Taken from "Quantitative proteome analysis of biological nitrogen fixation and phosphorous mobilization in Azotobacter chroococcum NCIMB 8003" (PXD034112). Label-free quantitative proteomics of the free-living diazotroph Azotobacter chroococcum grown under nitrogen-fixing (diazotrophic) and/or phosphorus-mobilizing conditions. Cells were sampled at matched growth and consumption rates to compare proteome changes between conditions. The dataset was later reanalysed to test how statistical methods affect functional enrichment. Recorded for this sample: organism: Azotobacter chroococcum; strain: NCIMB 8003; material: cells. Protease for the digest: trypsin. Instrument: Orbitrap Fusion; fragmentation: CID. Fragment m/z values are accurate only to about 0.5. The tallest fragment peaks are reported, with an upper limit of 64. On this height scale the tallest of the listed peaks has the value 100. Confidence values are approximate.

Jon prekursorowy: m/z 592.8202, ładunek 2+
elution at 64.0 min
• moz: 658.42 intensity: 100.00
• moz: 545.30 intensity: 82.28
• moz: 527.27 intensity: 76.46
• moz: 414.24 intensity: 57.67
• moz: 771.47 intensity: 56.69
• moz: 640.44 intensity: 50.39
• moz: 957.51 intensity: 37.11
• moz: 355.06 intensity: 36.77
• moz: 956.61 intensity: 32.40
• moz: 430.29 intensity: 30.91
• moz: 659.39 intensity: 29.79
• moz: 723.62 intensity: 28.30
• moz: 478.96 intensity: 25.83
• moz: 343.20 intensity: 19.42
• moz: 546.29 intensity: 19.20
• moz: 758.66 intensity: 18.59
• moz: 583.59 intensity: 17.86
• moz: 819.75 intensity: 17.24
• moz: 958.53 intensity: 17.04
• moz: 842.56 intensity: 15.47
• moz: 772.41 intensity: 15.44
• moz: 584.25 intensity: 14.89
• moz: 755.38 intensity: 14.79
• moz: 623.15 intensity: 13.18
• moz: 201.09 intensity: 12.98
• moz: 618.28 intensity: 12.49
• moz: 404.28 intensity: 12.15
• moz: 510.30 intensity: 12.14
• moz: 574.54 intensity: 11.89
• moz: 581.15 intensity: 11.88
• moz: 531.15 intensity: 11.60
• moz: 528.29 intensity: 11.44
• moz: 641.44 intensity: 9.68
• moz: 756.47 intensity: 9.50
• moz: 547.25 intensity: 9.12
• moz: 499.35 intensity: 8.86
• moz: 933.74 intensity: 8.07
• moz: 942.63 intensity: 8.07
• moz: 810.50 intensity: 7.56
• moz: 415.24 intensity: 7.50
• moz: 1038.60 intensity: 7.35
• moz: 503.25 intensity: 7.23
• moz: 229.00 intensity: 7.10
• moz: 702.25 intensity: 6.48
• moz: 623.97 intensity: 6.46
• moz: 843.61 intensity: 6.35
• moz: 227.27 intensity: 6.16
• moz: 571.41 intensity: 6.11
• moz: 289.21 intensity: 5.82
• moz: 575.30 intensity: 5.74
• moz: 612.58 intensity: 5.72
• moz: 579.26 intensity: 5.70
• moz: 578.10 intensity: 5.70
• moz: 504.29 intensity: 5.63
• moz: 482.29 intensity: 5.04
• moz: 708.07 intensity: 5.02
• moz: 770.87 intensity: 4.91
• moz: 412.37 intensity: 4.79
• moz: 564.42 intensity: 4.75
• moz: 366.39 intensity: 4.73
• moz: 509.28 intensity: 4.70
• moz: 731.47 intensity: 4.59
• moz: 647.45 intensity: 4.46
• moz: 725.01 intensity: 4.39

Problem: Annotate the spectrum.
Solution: 430.29 (y4+); 545.30 (y5+ +D); 658.42 (y6+ +L); 771.47 (y7+ +L); 842.56 (y8+ +A); 956.61 (y9+ +N); 478.96 (y9++); 343.20 (b3+ +DIN); 414.24 (b4+ +A); 527.27 (b5+ +L); 640.44 (b6+ +L); 755.38 (b7+ +D); 1038.60 (b10+ +PDA); 509.28 (b5-H2O+); 510.30 (b5-NH3+); 499.35 (a5+); 201.09 (a2+ or y2-NH3+); 415.24 (b4+ 13C); 546.29 (y5+ 13C); 641.44 (b6+ 13C); 659.39 (y6+ 13C); 772.41 (y7+ 13C); 843.61 (y8+ 13C)

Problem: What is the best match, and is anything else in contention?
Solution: DINALLDPDAK (secure, 99%)

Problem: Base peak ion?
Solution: It is y6+ at m/z 658.42: the last 6 residues (LDPDAK), charge 1+.

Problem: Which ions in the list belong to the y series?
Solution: y4, y5, y6, y7, y8 and y9.

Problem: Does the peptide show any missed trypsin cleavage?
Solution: There are none.